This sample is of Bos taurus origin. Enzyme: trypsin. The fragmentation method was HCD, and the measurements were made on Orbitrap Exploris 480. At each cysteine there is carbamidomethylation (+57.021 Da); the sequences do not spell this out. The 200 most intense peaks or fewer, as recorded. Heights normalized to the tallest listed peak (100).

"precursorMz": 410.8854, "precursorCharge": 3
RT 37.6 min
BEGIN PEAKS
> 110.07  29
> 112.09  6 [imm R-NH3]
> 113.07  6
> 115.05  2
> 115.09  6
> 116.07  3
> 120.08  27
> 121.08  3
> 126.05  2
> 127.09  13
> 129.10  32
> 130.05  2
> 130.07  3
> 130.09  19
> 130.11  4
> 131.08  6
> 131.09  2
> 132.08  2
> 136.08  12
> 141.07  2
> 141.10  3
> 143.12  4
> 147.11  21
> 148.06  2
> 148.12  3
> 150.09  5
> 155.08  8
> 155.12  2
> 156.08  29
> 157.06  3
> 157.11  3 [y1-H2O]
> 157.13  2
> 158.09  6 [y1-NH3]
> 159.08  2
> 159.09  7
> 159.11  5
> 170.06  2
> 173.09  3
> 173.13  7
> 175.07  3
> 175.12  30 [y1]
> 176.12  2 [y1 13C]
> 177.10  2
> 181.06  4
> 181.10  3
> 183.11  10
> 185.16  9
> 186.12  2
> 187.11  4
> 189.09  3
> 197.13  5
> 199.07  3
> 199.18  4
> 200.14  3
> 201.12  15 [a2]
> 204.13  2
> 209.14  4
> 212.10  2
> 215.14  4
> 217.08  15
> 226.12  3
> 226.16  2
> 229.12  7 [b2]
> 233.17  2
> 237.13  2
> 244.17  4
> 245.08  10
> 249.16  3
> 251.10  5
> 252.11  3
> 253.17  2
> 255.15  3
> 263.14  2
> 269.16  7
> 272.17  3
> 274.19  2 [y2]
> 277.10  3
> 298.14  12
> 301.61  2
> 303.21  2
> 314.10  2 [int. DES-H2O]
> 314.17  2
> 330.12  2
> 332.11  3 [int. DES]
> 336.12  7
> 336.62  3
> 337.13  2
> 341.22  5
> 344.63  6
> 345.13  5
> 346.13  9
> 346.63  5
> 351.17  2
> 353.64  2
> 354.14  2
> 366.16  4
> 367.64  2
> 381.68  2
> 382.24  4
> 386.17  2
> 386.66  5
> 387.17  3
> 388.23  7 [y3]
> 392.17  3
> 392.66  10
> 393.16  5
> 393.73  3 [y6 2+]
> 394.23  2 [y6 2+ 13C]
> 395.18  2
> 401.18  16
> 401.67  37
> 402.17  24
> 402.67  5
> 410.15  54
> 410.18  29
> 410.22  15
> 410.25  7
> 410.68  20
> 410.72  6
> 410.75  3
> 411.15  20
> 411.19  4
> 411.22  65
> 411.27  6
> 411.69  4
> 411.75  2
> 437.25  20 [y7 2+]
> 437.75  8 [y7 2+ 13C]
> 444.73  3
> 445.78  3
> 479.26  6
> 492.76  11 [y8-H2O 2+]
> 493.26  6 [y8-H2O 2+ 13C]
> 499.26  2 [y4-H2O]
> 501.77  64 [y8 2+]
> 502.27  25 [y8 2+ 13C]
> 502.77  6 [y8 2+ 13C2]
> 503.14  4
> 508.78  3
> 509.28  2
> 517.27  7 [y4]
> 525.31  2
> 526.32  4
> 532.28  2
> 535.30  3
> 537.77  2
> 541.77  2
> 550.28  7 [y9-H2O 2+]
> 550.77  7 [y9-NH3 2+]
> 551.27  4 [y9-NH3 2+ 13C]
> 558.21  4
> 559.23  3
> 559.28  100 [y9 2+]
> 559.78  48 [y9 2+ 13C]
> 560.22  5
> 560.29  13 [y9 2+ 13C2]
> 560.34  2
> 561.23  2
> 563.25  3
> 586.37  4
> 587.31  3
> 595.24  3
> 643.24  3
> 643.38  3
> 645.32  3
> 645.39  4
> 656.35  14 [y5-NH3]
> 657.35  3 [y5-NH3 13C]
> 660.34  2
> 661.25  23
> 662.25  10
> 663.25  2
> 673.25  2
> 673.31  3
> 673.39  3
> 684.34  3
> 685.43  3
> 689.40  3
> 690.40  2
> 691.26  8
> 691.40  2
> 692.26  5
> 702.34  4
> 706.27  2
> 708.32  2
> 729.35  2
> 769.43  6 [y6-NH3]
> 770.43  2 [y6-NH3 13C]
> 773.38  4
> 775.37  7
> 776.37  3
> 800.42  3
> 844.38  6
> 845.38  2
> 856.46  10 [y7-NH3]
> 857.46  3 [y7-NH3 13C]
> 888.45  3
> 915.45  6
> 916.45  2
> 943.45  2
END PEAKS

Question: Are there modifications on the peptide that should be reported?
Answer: None.

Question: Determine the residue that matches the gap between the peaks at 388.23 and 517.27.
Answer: The residue mass of glutamate (E) is 129.04, which matches the gap of 129.04.

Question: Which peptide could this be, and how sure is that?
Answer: LDESIRENVR
Conf.: confident, 99%
Could also be: none close

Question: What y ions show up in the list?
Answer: y1, y2, y3, y4, y6, y7, y8 and y9.

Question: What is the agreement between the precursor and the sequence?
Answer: We calculate m/z 410.8861, so the error is -1.7 ppm.